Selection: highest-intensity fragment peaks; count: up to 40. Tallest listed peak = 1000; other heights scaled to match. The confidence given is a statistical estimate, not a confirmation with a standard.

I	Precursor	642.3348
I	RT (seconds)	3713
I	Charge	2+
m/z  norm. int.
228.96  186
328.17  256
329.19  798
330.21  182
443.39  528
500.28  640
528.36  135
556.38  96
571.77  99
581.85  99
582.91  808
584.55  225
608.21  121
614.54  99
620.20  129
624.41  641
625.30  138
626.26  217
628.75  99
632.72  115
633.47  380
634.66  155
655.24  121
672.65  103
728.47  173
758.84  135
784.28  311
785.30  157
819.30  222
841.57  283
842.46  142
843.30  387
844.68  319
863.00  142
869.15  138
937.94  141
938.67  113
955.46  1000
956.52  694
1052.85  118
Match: DLVIDDIGNPGR (0.99)
Mods: none
Calculated mass: 1282.6517 Da
Share of listed intensity explained: 57%
Species: Butyrivibrio fibrisolvens
Neutral mass: 1282.655 Da
Residues the ladder does not order: D1-L2, D6-I7, P10-R12
Fragment matches:
228.96	b2
328.17	b3
329.19	y3
443.39	y4
500.28	y5
528.36	a5 or y10^2+
556.38	b5
633.47	parent-H2O^2+
728.47	y7
784.28	b7
785.30	b7 iso1
841.57	b8
842.46	b8 iso1
843.30	y8
955.46	b9
956.52	y9

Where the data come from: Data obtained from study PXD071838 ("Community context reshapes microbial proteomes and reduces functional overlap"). The protease used was trypsin. Fragment ions were generated by CID. Fragments were measured at unit resolution, so match them within 0.5 m/z.